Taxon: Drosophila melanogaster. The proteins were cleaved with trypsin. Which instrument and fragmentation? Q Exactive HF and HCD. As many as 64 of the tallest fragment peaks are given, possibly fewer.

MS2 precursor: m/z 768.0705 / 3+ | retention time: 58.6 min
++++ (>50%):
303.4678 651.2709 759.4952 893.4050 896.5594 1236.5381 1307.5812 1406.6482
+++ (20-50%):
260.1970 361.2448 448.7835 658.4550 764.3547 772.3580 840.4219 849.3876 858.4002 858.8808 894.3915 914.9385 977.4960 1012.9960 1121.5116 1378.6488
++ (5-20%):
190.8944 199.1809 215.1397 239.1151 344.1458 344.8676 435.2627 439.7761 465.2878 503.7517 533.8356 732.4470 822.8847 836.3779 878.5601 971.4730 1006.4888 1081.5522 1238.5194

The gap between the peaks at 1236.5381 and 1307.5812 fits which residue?
The step is 71.0431; alanine (A) has residue mass 71.0371 and matches it.

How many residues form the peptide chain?
The peptide is 20 residues long.

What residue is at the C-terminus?
K, that is, lysine.

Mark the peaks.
[(215.1397, "int. LT"), (239.1151, "int. HT"), (260.1970, "y2"), (344.1458, "int. LDD"), (361.2448, "y3"), (439.7761, "y8-H2O 2+"), (448.7835, "y8 2+"), (503.7517, "b8 2+"), (533.8356, "y10 2+"), (651.2709, "b5"), (658.4550, "y6"), (759.4952, "y7"), (764.3547, "b6"), (772.3580, "b13 2+"), (822.8847, "b14 2+"), (849.3876, "b15-H2O 2+"), (858.4002, "b15 2+"), (878.5601, "y8-H2O"), (893.4050, "b7"), (896.5594, "y8"), (914.9385, "b16 2+"), (971.4730, "b17 2+"), (1006.4888, "b8"), (1012.9960, "b18-H2O 2+"), (1121.5116, "b9"), (1236.5381, "b10"), (1307.5812, "b11"), (1378.6488, "a12"), (1406.6482, "b12")]

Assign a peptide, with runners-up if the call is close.
RYSEDLELDDAVHTAILTLK, confident

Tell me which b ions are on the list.
b5, b6, b7, b8, b9, b10, b11, b12, b13, b14, b15, b16 and b17.

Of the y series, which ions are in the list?
y2, y3, y6, y7, y8 and y10.

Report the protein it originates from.
Proteasome subunit alpha type-2 (Prosalpha2, P40301), residues 177 to 196.

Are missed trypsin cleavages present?
1, C-terminal to R1.